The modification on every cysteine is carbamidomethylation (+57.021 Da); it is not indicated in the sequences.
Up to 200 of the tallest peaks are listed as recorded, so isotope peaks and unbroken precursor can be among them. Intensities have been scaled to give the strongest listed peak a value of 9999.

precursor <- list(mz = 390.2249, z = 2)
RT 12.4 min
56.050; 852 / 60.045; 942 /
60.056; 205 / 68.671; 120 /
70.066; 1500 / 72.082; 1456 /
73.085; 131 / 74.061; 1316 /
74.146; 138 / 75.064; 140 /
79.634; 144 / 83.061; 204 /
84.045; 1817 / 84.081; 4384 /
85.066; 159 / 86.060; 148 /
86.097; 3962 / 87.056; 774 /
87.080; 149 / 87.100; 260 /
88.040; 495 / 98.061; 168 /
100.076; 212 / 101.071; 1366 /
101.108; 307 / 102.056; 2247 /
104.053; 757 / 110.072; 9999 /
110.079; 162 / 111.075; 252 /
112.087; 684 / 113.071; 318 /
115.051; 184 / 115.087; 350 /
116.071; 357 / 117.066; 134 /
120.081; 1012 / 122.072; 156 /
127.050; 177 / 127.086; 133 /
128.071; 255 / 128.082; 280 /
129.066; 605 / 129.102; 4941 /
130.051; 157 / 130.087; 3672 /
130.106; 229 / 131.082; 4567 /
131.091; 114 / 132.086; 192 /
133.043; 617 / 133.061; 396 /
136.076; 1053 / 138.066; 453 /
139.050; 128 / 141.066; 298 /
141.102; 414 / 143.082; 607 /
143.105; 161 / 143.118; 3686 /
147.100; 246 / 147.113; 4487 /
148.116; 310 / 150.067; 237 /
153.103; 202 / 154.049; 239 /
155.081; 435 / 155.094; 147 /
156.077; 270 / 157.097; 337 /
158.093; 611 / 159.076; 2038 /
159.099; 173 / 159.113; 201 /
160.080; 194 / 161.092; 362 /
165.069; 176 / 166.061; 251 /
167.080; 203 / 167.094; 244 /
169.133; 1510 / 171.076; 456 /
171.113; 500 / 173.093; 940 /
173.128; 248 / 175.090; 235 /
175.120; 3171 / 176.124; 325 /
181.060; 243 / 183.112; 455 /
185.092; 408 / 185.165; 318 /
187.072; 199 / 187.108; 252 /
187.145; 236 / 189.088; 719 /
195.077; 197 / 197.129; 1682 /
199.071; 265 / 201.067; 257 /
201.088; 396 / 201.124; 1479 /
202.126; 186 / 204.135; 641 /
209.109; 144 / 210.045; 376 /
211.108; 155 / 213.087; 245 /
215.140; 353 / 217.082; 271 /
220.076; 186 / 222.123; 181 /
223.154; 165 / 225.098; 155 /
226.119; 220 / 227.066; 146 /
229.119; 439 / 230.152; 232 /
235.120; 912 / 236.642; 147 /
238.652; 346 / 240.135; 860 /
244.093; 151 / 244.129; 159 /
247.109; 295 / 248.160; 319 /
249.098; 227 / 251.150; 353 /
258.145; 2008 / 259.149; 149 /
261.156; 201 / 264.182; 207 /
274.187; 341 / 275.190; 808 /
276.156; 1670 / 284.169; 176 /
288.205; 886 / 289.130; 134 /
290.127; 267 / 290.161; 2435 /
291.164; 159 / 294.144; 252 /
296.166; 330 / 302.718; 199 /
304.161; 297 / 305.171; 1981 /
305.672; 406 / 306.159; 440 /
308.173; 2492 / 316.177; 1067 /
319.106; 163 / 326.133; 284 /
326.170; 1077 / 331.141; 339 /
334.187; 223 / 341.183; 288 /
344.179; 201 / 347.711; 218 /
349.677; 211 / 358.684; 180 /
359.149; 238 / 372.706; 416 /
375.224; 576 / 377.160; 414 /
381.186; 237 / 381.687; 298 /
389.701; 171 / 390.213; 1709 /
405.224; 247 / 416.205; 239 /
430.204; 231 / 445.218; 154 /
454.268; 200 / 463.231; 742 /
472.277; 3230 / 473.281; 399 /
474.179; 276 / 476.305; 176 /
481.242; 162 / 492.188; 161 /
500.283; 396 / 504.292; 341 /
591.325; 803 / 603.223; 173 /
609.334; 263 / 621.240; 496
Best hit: GLHPVEK
Assignment confidence: near certain
Mods: none | Elemental formula: C35H58N10O10 | Calculated mass: 778.4337 Da | Intensity explained: 56% | Bonds covered: 5 of 6 | Protein match: FERM domain-containing protein (tln-1, G5EGK1) | Location: 254-260 | Species: Caenorhabditis elegans | Residues whose order the peaks leave open: G1-L2
What each peak is:
147.11: y_1+
276.16: y_2+
375.22: y_3+
472.28: y_4+
236.64: y_4++
609.33: y_5+
305.17: y_5++
171.11: b_2+
308.17: b_3+
405.22: b_4+
504.29: b_5+
129.10: y_1-H2O+
130.09: y_1-NH3+
258.15: y_2-H2O+
454.27: y_4-H2O+
591.33: y_5-H2O+
296.17: y_5-H2O++
153.10: b_2-H2O+
290.16: b_3-H2O+
143.12: a_2+
169.13: internal PV-CO
197.13: internal PV
201.12: internal VE-CO
211.11: internal VE-H2O
223.15: internal LH-CO
229.12: internal VE
235.12: internal HP
251.15: internal LH
326.17: internal PVE
334.19: internal HPV
463.23: internal HPVE
70.07: imm P
72.08: imm V
84.05: imm E-H2O
84.08: imm K-NH3
86.10: imm L/I
101.11: imm K
102.06: imm E
110.07: imm H
73.09: imm V iso1
87.10: imm L/I iso1
111.08: imm H iso1
130.11: y_1-H2O+ iso1
131.09: y_1-NH3+ iso1
148.12: y_1+ iso1
202.13: internal VE-CO iso1
259.15: y_2-H2O+ iso1
291.16: b_3-H2O+ iso1
305.67: y_5++ iso1
473.28: y_4+ iso1

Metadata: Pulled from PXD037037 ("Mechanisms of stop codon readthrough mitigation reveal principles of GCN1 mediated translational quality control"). The study's record names Caenorhabditis elegans and Homo sapiens. Proteins were digested with trypsin. Which instrument and fragmentation? Q Exactive HF and HCD.